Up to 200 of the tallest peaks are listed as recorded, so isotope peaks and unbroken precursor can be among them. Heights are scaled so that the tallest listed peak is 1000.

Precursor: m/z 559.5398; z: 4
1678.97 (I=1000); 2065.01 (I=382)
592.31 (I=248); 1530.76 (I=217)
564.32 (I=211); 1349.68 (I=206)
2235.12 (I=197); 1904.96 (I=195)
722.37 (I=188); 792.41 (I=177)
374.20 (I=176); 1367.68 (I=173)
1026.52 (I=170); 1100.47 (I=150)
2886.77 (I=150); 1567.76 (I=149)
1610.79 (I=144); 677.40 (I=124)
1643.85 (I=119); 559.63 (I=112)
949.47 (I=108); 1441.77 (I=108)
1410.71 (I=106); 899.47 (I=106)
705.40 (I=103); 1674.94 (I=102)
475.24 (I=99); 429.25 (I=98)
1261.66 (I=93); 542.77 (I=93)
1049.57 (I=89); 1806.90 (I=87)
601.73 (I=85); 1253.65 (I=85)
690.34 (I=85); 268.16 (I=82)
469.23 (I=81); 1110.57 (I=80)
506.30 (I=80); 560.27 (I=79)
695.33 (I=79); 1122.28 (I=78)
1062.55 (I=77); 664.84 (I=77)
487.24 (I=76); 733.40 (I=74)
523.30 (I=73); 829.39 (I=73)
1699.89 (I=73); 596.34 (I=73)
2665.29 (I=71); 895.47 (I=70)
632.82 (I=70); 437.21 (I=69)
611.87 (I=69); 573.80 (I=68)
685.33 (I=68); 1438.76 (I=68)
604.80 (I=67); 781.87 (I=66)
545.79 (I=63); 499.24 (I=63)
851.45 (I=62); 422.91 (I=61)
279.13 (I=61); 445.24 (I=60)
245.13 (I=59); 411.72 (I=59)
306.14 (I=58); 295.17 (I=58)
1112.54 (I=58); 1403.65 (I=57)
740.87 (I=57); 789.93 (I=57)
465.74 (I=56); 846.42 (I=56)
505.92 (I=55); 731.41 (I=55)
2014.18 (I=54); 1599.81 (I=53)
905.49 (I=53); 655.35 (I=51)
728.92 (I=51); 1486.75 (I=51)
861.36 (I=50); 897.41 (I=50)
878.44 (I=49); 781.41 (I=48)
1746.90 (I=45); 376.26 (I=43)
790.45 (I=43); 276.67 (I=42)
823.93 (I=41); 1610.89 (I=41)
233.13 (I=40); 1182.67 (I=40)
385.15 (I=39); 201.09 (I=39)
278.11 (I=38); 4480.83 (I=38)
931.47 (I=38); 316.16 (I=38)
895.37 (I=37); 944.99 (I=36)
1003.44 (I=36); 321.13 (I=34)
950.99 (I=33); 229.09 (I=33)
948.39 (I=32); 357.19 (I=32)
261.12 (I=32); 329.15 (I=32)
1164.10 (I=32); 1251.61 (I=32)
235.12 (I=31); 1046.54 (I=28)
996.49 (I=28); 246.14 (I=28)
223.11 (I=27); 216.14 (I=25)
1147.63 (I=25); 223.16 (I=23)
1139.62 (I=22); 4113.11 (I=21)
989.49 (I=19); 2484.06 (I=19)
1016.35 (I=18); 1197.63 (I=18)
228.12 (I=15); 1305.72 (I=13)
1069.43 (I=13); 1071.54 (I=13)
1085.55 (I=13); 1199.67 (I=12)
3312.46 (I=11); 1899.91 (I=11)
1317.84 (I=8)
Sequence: IAFPYLYNNLPHHVHLTW [99%]
Modifications: none | Error: -5.6 ppm | Matched intensity: 23% | Cleavages seen: 10 of 17 | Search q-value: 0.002 | Protein match: Pre-mRNA-processing-splicing factor 8 (Prpf8, Q99PV0) | Taxon: Mus musculus | Neutral mass: 2234.130 Da | Cleavage: one end was not made by the enzyme | Order taken from the database: I1-P4, P11-H12, V14-L16, T17-W18
Explained peaks: 306.14 y2, 374.20 int PYL, 429.25 b4, 564.32 a5, 592.31 b5, 655.35 y5, 677.40 a6, 705.40 b6, 722.37 b12^2+, 792.41 y6, 1026.52 y8, 1139.62 y9, 1253.65 y10, 1349.68 y11-H2O, 1367.68 y11, 1530.76 y12, 1643.85 y13, 1806.90 y14

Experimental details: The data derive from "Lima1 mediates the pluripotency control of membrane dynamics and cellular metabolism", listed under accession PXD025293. Species of origin: Mus musculus. Sample conditions: treatment: proximity-dependent biotinylation of Lima1 interactors; extract: anti-biotin antibody enrichment of biotinylated peptides. Digestion was done with trypsin. Spectrometer: timsTOF Pro. The software merged each recognised isotope cluster into one peak at charge 1.